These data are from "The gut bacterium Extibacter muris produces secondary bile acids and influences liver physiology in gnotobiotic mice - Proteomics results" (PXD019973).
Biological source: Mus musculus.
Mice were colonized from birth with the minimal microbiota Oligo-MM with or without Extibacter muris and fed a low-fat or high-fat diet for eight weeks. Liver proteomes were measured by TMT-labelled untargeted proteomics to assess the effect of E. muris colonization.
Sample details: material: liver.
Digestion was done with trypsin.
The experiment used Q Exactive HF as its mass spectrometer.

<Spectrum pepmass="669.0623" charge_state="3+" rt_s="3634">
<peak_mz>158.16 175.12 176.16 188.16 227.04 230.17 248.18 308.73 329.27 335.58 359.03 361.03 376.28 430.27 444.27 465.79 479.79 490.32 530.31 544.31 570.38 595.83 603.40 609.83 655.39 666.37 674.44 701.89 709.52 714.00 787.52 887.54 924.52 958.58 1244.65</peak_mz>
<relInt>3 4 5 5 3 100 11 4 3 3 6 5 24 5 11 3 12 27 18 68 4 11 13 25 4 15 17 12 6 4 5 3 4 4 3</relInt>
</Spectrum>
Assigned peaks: y1 (376.28), y2 (490.32), y3 (603.40), y4 (674.44), y5 (787.52), b4 (887.54), b4^2+ (444.27), b5 (958.58), b5^2+ (479.79), b6^2+ (544.31), b7^2+ (609.83), b8^2+ (666.37), b9^2+ (701.89), cleaved tag (230.17)
Rank 1: [TMT6plex]-GK[TMT6plex]NEAEMLAINK[TMT6plex] [firm, 99%]
Chemical formula: C79[13C]12H156N19[15N]3O25S
Mass error: +0.2 ppm
Backbone bonds with an ion: 8 of 11
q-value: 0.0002
Organism: Mus musculus
Measured neutral mass: 2004.165 Da
Order taken from the database: G1-E4